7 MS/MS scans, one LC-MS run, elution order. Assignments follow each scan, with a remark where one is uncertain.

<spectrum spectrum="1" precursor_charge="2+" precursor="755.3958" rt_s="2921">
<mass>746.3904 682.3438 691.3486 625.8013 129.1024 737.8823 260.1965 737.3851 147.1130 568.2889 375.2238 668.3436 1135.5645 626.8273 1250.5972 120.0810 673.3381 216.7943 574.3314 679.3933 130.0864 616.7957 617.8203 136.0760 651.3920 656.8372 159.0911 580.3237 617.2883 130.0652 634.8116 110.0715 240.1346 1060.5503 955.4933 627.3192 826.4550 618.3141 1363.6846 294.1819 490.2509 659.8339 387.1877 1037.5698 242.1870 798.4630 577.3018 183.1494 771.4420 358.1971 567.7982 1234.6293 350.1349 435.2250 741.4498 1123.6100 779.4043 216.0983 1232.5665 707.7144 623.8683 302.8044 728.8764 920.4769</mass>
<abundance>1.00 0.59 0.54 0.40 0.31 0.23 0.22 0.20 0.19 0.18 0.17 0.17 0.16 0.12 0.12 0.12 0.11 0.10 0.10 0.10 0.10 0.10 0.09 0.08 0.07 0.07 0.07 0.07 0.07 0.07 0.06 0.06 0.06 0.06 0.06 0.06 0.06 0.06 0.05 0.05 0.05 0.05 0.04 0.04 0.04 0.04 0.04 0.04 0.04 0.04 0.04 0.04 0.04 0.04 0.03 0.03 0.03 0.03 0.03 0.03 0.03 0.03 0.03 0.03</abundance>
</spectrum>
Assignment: KEELLKQLDDLK with a calcium ion in place of two protons (+37.947 Da) (unlocalised)
Estimated confidence: fairly confident, 90%
Marked peaks: 129.1024 (y1-H2O); 130.0864 (y1-NH3); 147.1130 (y1); 240.1346 (b2-H2O); 242.1870 (y2-H2O); 260.1965 (y2); 358.1971 (y3-NH3); 375.2238 (y3); 387.1877 (b3); 568.2889 (b9++); 616.7957 (b10-H2O++); 617.2883 (b10-NH3++); 617.8203 (y10-H2O++); 618.3141 (y10-NH3++); 625.8013 (b10++); 626.8273 (y10++); 673.3381 (b11-H2O++); 682.3438 (b11++); 691.3486 (y11++); 741.4498 (b6); 746.3904 (precursor-H2O++); 1123.6100 (y9); 1135.5645 (b9); 1234.6293 (y10-H2O); 1250.5972 (b10); 1363.6846 (b11)

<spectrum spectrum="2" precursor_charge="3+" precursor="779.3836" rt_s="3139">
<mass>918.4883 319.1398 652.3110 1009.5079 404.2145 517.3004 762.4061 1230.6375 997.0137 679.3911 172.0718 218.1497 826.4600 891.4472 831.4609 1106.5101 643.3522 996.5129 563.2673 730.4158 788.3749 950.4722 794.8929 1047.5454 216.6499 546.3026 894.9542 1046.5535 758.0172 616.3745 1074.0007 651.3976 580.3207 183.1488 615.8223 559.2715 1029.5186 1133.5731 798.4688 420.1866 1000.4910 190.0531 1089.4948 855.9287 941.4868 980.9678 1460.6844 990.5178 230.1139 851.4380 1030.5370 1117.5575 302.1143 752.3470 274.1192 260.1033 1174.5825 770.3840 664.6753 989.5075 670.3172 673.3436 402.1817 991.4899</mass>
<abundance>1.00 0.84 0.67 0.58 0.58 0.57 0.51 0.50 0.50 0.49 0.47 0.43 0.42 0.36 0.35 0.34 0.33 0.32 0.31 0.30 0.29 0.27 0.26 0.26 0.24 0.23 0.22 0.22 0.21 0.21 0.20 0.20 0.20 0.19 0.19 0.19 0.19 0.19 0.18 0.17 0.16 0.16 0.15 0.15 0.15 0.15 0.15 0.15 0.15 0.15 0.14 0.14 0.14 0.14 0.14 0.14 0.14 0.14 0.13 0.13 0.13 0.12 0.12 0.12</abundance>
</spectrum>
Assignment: NGFTQSLKDDPSQSTNVLGEAK
Estimated confidence: leaning, 75%
Marked peaks: 172.0718 (b2); 218.1497 (y2); 230.1139 (internal-TQ); 302.1143 (b3-NH3); 319.1398 (b3); 402.1817 (b4-H2O); 404.2145 (y4); 420.1866 (b4); 517.3004 (y5); 615.8223 (y12++); 616.3745 (y6); 673.3436 (y13++); 730.4158 (y7); 794.8929 (y15++); 831.4609 (y8); 851.4380 (y16++); 894.9542 (y17++); 918.4883 (y9); 950.4722 (y18-NH3++); 991.4899 (b9); 1000.4910 (y19-H2O++); 1009.5079 (y19++); 1029.5186 (y10-NH3); 1046.5535 (y10); 1089.4948 (b10-NH3); 1106.5101 (b10); 1133.5731 (y11); 1230.6375 (y12); 1460.6844 (y14)

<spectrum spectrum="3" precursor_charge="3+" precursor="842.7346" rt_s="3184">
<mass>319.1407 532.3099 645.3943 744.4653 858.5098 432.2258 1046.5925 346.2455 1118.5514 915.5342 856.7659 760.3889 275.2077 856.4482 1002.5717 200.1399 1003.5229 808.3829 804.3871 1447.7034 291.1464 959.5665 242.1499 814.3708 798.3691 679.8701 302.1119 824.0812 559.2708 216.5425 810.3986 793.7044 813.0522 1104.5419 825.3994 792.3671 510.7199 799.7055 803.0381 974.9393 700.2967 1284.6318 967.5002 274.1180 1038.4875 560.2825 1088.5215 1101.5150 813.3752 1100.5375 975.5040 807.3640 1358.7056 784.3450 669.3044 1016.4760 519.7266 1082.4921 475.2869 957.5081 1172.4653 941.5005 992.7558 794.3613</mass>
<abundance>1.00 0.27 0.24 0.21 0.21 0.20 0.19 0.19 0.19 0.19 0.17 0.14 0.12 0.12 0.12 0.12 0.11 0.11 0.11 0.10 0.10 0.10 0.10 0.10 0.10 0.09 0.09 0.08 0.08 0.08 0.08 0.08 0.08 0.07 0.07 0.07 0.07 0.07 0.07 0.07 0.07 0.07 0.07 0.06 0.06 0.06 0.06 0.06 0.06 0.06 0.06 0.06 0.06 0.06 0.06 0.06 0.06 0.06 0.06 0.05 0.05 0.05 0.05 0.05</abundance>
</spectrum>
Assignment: no confident match

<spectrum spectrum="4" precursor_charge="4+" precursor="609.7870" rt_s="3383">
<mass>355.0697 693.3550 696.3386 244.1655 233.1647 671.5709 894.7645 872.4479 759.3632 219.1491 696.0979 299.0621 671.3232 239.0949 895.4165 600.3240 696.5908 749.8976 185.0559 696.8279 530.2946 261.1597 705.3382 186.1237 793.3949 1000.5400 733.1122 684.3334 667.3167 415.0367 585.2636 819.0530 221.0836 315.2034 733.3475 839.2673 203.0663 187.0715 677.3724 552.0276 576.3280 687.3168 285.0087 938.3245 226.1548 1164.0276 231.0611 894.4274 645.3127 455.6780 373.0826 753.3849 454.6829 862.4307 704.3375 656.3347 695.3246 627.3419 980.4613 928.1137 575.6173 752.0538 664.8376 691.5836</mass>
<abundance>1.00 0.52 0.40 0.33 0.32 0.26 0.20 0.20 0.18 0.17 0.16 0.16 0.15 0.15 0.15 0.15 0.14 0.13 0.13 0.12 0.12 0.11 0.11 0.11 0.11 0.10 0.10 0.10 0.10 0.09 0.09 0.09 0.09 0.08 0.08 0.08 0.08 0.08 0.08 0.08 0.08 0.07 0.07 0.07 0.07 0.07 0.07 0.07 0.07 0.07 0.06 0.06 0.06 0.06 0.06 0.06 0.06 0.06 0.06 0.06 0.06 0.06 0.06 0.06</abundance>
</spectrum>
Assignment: DDPSQSANVLGEAQKLNDSQAPK plus an aluminium ion in place of three protons (+23.958 Da), site not determined
Estimated confidence: fairly confident, 90%
Protein: Immunoglobulin G-binding protein A (spa, P38507)
Marked peaks: 226.1548 (y2-H2O); 244.1655 (y2); 315.2034 (y3); 530.2946 (y5); 585.2636 (internal-PSQSAN); 600.3240 (y11++); 645.3127 (y6); 656.3347 (y12-NH3++); 664.8376 (y12++); 693.3550 (y13++); 749.8976 (y14++); 759.3632 (y7); 839.2673 (b8); 872.4479 (y8); 1000.5400 (y9)

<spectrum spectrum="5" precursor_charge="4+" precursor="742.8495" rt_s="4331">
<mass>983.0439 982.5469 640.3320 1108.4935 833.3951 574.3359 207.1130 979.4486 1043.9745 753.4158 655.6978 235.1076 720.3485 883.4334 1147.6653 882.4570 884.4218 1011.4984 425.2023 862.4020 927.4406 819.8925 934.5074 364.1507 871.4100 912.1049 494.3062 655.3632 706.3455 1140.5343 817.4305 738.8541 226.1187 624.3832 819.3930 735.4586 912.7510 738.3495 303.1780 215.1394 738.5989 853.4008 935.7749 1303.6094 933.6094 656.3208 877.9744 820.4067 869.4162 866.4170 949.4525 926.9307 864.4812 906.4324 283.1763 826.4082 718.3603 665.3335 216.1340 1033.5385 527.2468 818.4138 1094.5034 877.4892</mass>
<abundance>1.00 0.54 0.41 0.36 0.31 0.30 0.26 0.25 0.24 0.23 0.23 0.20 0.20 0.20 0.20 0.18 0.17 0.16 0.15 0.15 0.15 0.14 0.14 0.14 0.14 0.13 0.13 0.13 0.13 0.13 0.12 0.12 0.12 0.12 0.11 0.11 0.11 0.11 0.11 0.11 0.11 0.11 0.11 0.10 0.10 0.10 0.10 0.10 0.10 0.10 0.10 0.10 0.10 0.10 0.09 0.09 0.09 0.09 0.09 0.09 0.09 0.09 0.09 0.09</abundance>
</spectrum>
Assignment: YAELLVSQGVVNQPEYEEEISKYDK plus a calcium ion in place of two protons (+37.947 Da), site not determined
Estimated confidence: tentative, 40%
Marked peaks: 207.1130 (a2); 235.1076 (b2); 364.1507 (b3); 425.2023 (y3); 640.3320 (y5); 738.3495 (precursor-H2O++++); 738.5989 (precursor-NH3++++); 738.8541 (precursor-NH3++++ isotope); 753.4158 (y6); 882.4570 (y7); 912.1049 (y23+++); 935.7749 (y24+++); 1011.4984 (y8); 1140.5343 (y9); 1303.6094 (y10)

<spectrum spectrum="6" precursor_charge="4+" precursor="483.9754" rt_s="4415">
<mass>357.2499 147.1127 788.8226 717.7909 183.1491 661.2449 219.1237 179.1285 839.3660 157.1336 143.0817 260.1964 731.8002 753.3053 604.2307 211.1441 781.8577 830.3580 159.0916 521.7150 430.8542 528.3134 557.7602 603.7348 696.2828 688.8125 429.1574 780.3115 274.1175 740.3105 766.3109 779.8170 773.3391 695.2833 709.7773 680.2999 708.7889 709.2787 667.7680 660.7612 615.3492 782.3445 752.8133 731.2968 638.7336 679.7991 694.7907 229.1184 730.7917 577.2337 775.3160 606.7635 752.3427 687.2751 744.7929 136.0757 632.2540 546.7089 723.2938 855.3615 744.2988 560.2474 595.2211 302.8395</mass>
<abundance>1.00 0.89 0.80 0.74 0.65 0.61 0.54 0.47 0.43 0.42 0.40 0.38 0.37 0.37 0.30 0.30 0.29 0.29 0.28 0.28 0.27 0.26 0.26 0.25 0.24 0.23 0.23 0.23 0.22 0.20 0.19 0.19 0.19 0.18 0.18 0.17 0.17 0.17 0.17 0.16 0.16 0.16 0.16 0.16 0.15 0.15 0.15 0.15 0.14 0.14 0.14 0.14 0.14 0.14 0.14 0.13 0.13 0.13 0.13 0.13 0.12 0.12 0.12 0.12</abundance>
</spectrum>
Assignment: AAIDWFDGKEFSGNPIK and a calcium ion in place of two protons (+37.947 Da), position not fixed by the fragments
Estimated confidence: fairly confident, 90%
Marked peaks: 143.0817 (b2); 147.1127 (y1); 159.0916 (W immonium); 179.1285 (y3++); 183.1491 (internal-PI-CO); 211.1441 (internal-PI); 229.1184 (internal-ID); 260.1964 (y2); 357.2499 (y3); 521.7150 (b9++); 528.3134 (y5); 577.2337 (b10-H2O++); 606.7635 (y11-NH3++); 615.3492 (y6); 680.2999 (y12-NH3++); 688.8125 (y12++); 723.2938 (b13-NH3++); 731.8002 (b13++); 773.3391 (y13-NH3++); 779.8170 (b14-H2O++); 780.3115 (b14-NH3++); 781.8577 (y13++); 788.8226 (b14++); 830.3580 (y14-H2O++); 839.3660 (y14++)

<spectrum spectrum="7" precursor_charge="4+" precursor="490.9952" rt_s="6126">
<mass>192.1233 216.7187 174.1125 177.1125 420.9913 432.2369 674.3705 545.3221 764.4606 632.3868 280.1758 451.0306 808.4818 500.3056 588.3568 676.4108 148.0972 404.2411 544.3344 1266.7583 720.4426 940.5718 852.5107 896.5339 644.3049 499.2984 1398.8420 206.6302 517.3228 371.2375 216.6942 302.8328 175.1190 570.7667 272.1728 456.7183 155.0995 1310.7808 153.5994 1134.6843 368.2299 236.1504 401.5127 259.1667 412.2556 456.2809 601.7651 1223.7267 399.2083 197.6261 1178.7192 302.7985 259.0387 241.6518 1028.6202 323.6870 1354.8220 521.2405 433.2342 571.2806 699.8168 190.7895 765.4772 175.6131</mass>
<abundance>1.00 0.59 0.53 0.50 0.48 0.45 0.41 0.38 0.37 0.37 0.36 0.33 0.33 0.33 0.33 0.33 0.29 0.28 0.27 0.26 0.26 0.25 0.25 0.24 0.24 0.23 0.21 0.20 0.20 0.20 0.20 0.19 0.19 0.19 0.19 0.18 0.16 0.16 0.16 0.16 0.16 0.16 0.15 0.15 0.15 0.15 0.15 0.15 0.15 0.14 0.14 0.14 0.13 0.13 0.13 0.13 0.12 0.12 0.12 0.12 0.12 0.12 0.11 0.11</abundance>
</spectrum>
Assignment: ARGFLEFVEDFIQVPR and a calcium ion in place of two protons (+37.947 Da), position not fixed by the fragments
Estimated confidence: fairly confident, 90%
Protein: RNA-binding protein FXR1 (Fxr1, Q61584)
Marked peaks: 175.1190 (y1); 272.1728 (y2); 371.2375 (y3); 404.2411 (a4); 432.2369 (b4); 456.7183 (y7++); 499.2984 (y4); 517.3228 (a5); 521.2405 (y8++); 545.3221 (b5); 570.7667 (y9++); 601.7651 (b10++); 644.3049 (y10++); 674.3705 (b6); 699.8168 (y11-H2O++)

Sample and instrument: This one is from Mus musculus. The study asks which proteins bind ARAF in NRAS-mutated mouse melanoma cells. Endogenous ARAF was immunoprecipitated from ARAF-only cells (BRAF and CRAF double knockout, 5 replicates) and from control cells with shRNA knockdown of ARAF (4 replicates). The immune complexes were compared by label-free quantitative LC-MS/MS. Recorded for this sample: strain: NRAS-mutated mouse melanoma cells; material: cultured melanoma cells; medium: HAM F-12 with 10% fetal bovine serum; extract: anti-ARAF immunoprecipitation, on-bead tryptic digest. Protease: trypsin. Acquisition: HCD on Q Exactive HF-X.